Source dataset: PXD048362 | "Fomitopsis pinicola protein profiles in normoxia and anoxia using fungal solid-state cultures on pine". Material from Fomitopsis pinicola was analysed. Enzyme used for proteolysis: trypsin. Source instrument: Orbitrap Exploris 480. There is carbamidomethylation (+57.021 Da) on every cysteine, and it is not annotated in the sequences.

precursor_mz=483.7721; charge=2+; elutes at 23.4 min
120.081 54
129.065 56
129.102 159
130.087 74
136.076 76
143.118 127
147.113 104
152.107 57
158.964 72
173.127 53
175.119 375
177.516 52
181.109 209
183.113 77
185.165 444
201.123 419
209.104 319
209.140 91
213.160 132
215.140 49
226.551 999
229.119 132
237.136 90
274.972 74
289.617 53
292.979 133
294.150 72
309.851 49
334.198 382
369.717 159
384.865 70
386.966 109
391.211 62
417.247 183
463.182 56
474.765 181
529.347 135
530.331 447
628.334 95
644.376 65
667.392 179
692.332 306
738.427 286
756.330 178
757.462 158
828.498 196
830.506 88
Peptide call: EVAHLLER, 0.99
Modified residues: none
Formula: C42H71N13O13
Calculated mass: 965.5294 Da
Precursor error: +0.2 ppm
Explained intensity: 35%
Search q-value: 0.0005
Neutral mass: 965.530 Da
Interpreted peaks:
* 530.331 = y4
* 201.123 = a2
* 334.198 = y5++
* 175.119 = y1
* 738.427 = y6
* 417.247 = y3
* 474.765 = parent-H2O++
* 667.392 = y5
* 369.717 = y6++
* 229.119 = b2